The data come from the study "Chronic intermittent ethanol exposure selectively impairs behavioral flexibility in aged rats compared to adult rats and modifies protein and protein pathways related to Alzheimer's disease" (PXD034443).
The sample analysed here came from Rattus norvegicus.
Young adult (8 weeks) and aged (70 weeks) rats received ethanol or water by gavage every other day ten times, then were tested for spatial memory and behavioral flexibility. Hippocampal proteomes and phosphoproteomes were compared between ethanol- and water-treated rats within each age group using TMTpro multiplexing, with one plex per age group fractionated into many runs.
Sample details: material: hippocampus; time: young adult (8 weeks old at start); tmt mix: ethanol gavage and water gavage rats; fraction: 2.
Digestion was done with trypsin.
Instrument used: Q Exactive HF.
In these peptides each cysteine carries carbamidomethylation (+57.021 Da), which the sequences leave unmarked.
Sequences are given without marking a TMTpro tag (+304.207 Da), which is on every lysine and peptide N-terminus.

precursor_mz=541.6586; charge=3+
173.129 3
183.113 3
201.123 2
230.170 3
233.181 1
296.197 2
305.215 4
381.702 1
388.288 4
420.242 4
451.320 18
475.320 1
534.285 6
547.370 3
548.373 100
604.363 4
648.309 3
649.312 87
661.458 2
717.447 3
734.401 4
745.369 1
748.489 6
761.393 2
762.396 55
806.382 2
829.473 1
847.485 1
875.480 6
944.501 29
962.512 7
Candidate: DNDLISLPK
Conf.: secure, 99%
Elemental formula: C60[13C]14H125N13[15N]4O22 | Calculated mass: 1621.9536 Da | Precursor error: +0.2 ppm | Explained intensity: 92% | Backbone bonds with an ion: 8 of 8 | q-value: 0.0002 | Observed mass: 1621.954 Da | Order not fixed by the main ion series: none
Annotation:
ion	m/z
y1	451.320
y2	548.373
y3	661.458
y4	748.489
b1	420.242
b2	534.285
b3	649.312
b4	762.396
b5	875.480
b6	962.512
b4-NH3	745.369
b6-H2O	944.501
a4	734.401
a5	847.485
internal-IS-CO	173.129
internal-IS-H2O	183.113
internal-IS	201.123
intact tag	305.215